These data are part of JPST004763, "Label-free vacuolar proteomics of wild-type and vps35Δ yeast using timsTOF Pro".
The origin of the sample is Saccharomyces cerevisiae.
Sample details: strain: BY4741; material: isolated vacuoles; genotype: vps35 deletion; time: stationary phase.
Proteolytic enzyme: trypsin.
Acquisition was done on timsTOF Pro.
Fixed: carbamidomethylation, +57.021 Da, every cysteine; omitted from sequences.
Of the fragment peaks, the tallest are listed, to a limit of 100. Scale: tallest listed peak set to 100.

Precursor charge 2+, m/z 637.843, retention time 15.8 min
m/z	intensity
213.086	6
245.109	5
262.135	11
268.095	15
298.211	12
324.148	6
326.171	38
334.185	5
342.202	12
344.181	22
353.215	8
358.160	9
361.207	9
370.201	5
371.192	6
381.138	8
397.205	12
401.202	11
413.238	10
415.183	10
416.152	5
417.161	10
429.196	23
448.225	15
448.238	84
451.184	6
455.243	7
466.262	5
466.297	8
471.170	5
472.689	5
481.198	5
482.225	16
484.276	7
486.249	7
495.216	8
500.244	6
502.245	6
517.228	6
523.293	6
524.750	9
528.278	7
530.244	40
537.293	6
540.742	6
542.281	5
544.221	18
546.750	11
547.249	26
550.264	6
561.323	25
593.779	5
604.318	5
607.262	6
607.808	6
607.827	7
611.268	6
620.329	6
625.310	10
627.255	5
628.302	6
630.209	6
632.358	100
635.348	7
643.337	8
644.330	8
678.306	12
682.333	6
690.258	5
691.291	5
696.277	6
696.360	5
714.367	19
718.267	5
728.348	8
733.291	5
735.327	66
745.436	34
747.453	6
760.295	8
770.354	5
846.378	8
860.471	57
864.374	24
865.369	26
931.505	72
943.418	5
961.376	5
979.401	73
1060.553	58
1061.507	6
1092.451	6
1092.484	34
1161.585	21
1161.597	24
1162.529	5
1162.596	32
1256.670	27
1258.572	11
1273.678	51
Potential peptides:
#1 LTEADIAISVDK, 99%
Calculated mass: 1273.6765 Da | Share of listed intensity explained: 47% | Bond coverage: 10 of 11 | From protein: 1-phosphatidylinositol 3-phosphate 5-kinase FAB1 (FAB1, P34756) | Position in protein: 966-977 | Organism: Saccharomyces cerevisiae | Measured neutral mass: 1273.671 Da | Residues whose order the peaks leave open: D11-K12
Ions assigned:
* 262.135 = y2+
* 361.207 = y3+
* 448.238 = y4+
* 561.323 = y5+
* 632.358 = y6+
* 745.436 = y7+
* 860.471 = y8+
* 931.505 = y9+
* 466.262 = y9++
* 1060.553 = y10+
* 1161.597 = y11+
* 344.181 = b3+
* 530.244 = b5+
* 643.337 = b6+
* 714.367 = b7+
* 245.109 = y2-NH3+
* 326.171 = b3-H2O+
* 397.205 = b4-H2O+
* 625.310 = b6-H2O+
* 696.360 = b7-H2O+
* 298.211 = internal-IAI
* 371.192 = internal-ADIA
* 413.238 = internal-DIAI
* 417.161 = internal-TEAD
* 429.196 = internal-EADI
* 1162.596 = y11+ iso1